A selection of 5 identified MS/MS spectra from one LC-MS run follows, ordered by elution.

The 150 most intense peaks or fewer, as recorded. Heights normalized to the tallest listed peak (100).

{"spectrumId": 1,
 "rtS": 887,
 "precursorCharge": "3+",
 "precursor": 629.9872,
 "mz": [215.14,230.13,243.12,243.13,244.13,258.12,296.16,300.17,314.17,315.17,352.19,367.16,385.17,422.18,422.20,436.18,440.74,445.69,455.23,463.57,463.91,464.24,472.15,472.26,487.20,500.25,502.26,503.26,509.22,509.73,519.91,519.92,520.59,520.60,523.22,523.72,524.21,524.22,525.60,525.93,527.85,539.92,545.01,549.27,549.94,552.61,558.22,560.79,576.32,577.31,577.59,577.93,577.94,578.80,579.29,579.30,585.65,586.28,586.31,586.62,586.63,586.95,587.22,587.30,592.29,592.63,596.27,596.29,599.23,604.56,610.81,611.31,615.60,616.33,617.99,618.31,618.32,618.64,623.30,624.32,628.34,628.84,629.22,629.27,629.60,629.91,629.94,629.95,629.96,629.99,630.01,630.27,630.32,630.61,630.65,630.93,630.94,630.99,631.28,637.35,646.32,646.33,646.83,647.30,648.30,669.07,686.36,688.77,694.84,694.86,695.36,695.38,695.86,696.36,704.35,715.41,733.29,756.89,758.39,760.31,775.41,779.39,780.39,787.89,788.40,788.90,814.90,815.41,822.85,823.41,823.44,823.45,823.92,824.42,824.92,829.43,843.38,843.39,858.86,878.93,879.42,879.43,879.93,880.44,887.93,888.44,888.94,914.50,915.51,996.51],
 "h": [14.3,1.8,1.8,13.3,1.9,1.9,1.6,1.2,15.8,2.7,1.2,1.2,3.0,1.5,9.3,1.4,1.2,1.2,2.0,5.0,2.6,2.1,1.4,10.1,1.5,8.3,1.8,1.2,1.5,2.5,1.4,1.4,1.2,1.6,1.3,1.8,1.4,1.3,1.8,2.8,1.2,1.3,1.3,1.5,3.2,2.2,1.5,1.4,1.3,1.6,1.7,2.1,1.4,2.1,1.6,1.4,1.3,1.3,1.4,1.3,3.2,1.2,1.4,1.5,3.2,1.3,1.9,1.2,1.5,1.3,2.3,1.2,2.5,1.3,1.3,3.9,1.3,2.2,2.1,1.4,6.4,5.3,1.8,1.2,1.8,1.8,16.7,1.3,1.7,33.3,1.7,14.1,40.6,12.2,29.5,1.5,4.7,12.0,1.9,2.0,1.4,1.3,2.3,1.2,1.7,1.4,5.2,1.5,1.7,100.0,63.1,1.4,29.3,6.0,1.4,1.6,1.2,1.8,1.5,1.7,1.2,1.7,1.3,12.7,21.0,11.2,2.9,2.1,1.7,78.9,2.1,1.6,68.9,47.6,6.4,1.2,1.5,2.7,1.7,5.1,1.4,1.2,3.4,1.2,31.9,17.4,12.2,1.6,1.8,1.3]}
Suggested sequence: LEAWPATDKTKREEVD - 90%
Precursor error: +1.3 ppm; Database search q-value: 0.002
Explained peaks: a2 at 215.14, b2 at 243.13, int(DK) at 244.13, b3-H2O at 296.16, b3 at 314.17, b3 M+1 at 315.17, int(PATD) at 385.17, a4 at 472.26, b4 at 500.25, y13^3 at 525.60, y13^3 M+1 at 525.93, b5-H2O at 579.29, y15^3 at 592.29, y15^3 M+1 at 592.63, y10^2 at 610.81, y10^2 M+1 at 611.31, precursor^3 at 629.99, precursor^3 M+1 at 630.32, precursor^3 M+2 at 630.65, precursor^3 M+3 at 630.99, y11^2 at 646.33, y5 at 647.30, y12^2 at 694.86, y12^2 M+1 at 695.36, y12^2 M+2 at 695.86, y12^2 M+3 at 696.36, y13-NH3^2 at 779.39, y13^2 at 787.89, y13^2 M+1 at 788.40, y13^2 M+2 at 788.90, y14-NH3^2 at 814.90, y14-NH3^2 M+1 at 815.41, y14^2 at 823.41, y14^2 M+1 at 823.92, y14^2 M+2 at 824.42, y14^2 M+3 at 824.92, y15-H2O^2 at 878.93, y15-H2O^2 M+1 at 879.42, y15-H2O^2 M+1 at 879.43, y15^2 at 887.93, y15^2 M+1 at 888.44, y15^2 M+2 at 888.94

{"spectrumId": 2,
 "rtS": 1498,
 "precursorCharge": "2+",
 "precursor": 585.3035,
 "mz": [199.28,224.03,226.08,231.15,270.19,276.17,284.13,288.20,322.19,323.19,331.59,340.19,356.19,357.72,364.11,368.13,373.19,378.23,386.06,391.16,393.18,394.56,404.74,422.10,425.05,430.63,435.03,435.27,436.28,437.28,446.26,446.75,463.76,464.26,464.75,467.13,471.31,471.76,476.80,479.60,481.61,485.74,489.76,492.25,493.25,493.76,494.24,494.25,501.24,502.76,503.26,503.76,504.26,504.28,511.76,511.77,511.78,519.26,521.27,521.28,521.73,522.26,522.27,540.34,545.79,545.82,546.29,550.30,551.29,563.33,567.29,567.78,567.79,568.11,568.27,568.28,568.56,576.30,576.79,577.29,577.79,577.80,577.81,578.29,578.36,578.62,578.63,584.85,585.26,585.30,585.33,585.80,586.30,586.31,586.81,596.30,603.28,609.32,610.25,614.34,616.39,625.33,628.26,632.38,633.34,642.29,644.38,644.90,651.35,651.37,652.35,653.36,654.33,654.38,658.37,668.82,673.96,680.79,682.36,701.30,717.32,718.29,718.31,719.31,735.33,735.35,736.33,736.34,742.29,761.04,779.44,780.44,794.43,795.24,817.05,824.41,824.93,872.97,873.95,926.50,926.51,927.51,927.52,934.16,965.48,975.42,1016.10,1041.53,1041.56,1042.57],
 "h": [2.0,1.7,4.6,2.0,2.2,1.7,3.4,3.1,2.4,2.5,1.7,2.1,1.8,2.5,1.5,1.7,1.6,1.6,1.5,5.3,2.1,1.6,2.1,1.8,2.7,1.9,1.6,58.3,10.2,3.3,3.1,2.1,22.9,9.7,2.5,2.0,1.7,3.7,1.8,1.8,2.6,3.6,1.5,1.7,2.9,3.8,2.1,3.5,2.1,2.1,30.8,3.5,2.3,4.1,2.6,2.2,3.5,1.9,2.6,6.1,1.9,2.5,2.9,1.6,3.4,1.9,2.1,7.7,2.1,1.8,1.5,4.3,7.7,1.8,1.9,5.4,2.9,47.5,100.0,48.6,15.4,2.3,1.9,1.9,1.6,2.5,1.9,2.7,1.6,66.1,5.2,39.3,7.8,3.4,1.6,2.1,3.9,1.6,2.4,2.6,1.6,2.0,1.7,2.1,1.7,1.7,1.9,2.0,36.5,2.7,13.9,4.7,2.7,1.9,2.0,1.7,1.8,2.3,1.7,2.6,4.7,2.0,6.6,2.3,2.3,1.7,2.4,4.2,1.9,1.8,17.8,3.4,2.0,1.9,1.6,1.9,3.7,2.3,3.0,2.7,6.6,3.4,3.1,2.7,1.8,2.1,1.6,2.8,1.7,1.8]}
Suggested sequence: QDFKTDLRF - 99%
Precursor error: +4.1 ppm; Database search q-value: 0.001
Explained peaks: b2-H2O at 226.08, y2 at 322.19, b3 at 391.16, y3 at 435.27, y3 M+1 at 436.28, y3 M+2 at 437.28, y7^2 at 463.76, y7^2 M+1 at 464.26, int(DFKT) at 492.25, b8-H2O^2 at 493.76, b8-NH3^2 at 494.25, b4-H2O at 501.24, b8^2 at 502.76, b4 at 519.26, y8^2 at 521.27, y4 at 550.30, y4 M+1 at 551.29, precursor-H2O^2 at 576.30, precursor-NH3^2 at 576.79, precursor-NH3^2 M+1 at 577.29, precursor-NH3^2 M+2 at 577.79, precursor-NH3^2 M+3 at 578.29, precursor^2 at 585.30, precursor^2 M+1 at 585.80, precursor^2 M+2 at 586.30, b5-NH3 at 603.28, y5-H2O at 633.34, y5 at 651.35, y5 M+1 at 652.35, y5 M+2 at 653.36, b6-H2O at 717.32, b6-NH3 at 718.31, b6-NH3 M+1 at 719.31, b6 at 735.33, y6 at 779.44, y6 M+1 at 780.44, y7 at 926.51, y7 M+1 at 927.51, y8 at 1041.53

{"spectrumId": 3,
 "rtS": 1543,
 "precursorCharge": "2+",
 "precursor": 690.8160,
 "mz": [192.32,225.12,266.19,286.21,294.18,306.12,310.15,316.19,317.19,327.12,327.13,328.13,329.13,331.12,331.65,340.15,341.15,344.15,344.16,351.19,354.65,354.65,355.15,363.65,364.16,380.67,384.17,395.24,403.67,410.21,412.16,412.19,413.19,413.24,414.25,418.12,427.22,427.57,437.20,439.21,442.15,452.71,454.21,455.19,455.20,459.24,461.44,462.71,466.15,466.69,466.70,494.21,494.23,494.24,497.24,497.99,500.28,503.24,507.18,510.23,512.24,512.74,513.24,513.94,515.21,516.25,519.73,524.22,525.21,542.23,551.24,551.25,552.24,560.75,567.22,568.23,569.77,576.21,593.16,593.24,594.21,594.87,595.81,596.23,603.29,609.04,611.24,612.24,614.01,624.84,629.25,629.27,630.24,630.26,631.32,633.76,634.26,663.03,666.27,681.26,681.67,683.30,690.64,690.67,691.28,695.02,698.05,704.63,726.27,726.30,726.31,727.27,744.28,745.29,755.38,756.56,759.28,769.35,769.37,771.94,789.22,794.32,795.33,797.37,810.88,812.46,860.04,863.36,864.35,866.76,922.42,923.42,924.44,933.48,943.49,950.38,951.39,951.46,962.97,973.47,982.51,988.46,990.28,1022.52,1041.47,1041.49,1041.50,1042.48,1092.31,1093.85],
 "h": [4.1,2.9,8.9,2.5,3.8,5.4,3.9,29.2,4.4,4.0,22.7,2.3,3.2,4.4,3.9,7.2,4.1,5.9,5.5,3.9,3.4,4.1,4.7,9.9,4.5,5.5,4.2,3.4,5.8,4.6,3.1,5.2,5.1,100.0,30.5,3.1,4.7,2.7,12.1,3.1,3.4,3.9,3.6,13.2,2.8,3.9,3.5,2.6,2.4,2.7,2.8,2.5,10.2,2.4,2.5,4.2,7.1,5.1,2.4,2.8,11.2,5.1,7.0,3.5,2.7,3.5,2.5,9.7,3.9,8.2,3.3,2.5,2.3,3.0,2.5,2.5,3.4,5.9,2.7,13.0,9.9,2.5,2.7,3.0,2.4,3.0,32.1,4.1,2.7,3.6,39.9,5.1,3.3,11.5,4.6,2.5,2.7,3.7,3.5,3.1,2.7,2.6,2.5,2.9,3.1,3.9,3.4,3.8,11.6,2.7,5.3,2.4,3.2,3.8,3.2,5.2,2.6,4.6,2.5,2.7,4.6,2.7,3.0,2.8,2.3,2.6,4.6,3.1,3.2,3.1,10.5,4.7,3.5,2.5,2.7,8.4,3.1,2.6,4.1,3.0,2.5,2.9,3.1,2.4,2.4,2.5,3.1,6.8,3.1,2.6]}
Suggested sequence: (pyro)-QLDPGGDQSSPPVT - 99%
Precursor error: -2.2 ppm; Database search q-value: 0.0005
Explained peaks: b2 at 225.12, y3 at 316.19, int(DPGG) at 327.13, int(DQS) at 331.12, b3 at 340.15, y4-H2O at 395.24, y4 at 413.24, y4 M+1 at 414.25, b4 at 437.20, int(PGGDQ) at 455.19, b5 at 494.23, y5 at 500.28, b6 at 551.24, b7 at 666.27, b8 at 794.32, b9-H2O at 863.36, b9-NH3 at 864.35, b10-H2O at 950.38, b10-H2O M+1 at 951.39, y11 at 1041.50

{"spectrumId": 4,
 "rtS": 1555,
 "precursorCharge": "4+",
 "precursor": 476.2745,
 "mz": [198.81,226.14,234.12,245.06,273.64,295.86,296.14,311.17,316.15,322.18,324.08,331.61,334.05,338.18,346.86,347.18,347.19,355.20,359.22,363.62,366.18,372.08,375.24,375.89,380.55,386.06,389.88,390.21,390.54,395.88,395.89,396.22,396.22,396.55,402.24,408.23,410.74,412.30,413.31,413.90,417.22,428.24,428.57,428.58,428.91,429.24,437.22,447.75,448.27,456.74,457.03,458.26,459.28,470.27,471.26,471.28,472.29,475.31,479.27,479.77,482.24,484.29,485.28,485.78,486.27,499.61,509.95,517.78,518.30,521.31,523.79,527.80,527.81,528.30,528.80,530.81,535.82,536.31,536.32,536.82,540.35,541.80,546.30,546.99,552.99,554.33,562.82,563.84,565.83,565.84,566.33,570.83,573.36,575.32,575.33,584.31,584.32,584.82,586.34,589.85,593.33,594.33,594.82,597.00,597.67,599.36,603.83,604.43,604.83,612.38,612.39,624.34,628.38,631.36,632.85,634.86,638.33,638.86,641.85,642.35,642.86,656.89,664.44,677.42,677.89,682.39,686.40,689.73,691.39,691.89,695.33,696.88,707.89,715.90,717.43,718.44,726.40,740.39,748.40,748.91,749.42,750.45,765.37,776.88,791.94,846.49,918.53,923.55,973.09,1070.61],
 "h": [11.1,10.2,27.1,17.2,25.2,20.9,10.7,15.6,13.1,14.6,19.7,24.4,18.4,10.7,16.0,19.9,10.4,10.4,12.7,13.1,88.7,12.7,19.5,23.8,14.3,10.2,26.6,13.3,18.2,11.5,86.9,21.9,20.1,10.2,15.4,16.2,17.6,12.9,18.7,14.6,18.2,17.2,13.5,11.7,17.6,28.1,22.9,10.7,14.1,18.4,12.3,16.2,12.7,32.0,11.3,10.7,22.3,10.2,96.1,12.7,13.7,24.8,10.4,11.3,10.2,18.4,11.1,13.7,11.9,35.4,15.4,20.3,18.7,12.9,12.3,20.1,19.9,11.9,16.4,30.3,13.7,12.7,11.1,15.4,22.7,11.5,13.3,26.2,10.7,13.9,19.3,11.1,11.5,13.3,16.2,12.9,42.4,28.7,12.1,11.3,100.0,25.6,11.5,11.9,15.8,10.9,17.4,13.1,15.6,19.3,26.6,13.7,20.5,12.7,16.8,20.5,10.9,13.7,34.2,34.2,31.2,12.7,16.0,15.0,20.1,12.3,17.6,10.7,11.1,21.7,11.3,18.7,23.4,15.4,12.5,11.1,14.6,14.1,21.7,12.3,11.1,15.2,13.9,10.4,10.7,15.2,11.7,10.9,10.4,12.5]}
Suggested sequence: DLHAHKLRVDPVNFKL - 99%
Precursor error: +2.8 ppm; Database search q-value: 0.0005
Explained peaks: int(PVN) at 311.17, a3 at 338.18, y6^2 at 359.22, b3 at 366.18, int(NFK) at 390.21, b10^3 at 395.89, b10^3 M+1 at 396.22, b10^3 M+1 at 396.22, b10^3 M+2 at 396.55, b7^2 at 408.23, b11^3 at 428.24, b11^3 M+1 at 428.58, b11^3 M+2 at 428.91, b4 at 437.22, int(LRVD) at 484.29, y4 at 521.31, b9^2 at 535.82, b9^2 M+1 at 536.32, b10-H2O^2 at 584.32, b10^2 at 593.33, b11-H2O^2 at 632.85, b11^2 at 641.85, b11^2 M+1 at 642.35, b11^2 M+2 at 642.86, b12-H2O^2 at 682.39, b12^2 at 691.39, y6 at 717.43, y6 M+1 at 718.44, b13^2 at 748.40, b9 at 1070.61

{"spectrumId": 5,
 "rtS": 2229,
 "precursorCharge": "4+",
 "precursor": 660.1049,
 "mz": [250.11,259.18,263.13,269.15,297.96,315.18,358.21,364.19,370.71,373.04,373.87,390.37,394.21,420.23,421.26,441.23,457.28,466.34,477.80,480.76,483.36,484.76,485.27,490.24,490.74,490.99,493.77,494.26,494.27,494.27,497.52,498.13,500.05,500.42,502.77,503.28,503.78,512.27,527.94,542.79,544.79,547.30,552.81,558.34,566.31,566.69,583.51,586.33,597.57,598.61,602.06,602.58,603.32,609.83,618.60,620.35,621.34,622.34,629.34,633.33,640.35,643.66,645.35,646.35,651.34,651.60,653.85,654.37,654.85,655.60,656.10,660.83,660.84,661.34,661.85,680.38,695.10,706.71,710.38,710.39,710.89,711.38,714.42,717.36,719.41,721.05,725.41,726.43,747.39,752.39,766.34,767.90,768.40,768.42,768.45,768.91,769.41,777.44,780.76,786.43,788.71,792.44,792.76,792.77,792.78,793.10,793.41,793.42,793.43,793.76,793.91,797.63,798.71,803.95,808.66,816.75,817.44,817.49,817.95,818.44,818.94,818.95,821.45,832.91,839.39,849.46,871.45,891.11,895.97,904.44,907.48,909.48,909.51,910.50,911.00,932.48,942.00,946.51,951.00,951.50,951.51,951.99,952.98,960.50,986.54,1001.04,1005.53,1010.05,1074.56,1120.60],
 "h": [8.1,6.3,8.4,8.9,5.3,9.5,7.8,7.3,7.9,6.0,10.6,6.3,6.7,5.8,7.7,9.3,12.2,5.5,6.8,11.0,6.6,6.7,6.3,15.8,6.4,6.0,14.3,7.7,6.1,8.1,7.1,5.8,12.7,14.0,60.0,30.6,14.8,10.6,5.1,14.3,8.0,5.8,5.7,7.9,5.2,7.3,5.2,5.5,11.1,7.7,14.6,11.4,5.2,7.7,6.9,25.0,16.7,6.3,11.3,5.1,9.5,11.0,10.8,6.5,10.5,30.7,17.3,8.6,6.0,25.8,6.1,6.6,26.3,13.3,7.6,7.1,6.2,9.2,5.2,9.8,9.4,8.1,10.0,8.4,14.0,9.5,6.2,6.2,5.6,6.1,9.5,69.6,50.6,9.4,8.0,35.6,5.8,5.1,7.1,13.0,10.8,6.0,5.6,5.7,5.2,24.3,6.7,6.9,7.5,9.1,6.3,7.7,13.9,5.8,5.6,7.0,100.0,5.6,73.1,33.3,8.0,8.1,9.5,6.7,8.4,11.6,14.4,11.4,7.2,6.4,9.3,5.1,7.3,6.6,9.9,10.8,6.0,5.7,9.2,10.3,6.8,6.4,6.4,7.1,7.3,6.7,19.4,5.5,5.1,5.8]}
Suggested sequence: TLPHPNLHGPEILDVPSTVQKTPF - 90%
Precursor error: -2.2 ppm; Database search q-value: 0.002
Explained peaks: int(QKT) at 358.21, y3 at 364.19, int(TVQK) at 457.28, y9-H2O^2 at 493.77, y9-NH3^2 at 494.26, y9-H2O^2 M+1 at 494.27, y9^2 at 502.77, y9^2 M+1 at 503.28, y9^2 M+2 at 503.78, b14^3 at 512.27, y5-NH3 at 603.32, y11^2 at 609.83, y5 at 620.35, y5 M+1 at 621.34, y17^3 at 622.34, b18^3 at 640.35, b12^2 at 653.85, precursor-H2O^4 at 655.60, b13^2 at 710.39, b13^2 M+1 at 710.89, y6 at 719.41, b14^2 at 767.90, b14^2 M+1 at 768.40, b14^2 M+2 at 768.91, b14^2 M+3 at 769.41, b22^3 at 792.44, b22^3 M+1 at 792.77, b22^3 M+1 at 792.78, b15^2 at 817.44, b15^2 M+1 at 817.95, b15^2 M+2 at 818.44, b15^2 M+3 at 818.94, b15^2 M+3 at 818.95, y8 at 907.48, b17^2 at 909.48, b8 at 910.50, b18-H2O^2 at 951.00, b18-H2O^2 M+1 at 951.50, y9-H2O at 986.54, b19-NH3^2 at 1001.04

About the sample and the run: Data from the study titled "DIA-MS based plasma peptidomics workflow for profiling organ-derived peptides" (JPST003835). Organism(s): Mus musculus. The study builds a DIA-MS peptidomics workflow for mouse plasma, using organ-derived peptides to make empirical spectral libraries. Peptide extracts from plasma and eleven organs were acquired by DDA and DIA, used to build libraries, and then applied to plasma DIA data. Endogenous peptide extraction from mouse plasma (6 µL equivalent) and organs (400 µg equivalent); timsTOF HT LC-MS with DDA and DIA acquisition; some liver DDA runs compare precursor charge ranges 1-5 and 2-5. Sample conditions: material: plasma; extract: endogenous peptide extract. No protease was added before measurement. Spectrometer: timsTOF HT.